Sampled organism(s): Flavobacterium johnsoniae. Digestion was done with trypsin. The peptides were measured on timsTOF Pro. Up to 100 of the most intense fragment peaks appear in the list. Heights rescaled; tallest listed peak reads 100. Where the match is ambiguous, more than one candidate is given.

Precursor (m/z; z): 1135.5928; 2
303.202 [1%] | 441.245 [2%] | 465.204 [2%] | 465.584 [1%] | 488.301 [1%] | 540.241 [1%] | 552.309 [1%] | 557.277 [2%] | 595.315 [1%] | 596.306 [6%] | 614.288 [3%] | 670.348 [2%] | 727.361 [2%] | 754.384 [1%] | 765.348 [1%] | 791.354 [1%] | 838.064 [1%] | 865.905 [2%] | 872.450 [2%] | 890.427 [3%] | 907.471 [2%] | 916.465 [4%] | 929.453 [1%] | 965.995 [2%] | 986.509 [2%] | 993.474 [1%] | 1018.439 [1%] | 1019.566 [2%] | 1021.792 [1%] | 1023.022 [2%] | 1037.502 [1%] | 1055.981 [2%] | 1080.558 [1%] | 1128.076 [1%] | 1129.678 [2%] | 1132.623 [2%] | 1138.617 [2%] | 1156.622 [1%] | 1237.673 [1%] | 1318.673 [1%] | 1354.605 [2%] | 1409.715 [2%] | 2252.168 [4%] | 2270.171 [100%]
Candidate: INNASLGGYFTTITNSELAGVK, fairly high
Molecular formula: C100H160N26O34
Theoretical neutral mass: 2269.1590 Da
Intensity explained: 67%
Bonds covered: 6 of 21
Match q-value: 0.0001
Protein: Putative hydrolase of the HAD superfamily (SAMN05444388_103402, A0A1M5LB21)
Residues: 138-159
Protein's organism: Flavobacterium johnsoniae
Order taken from the database: I1-G7, T12-A19, G20-K22
Peaks accounted for: {"303.202": "y3", "595.315": "b6-H2O", "596.306": "b6-NH3", "670.348": "b7", "727.361": "b8", "890.427": "b9", "1037.502": "b10", "1132.623": "y11", "2270.171": "precursor"}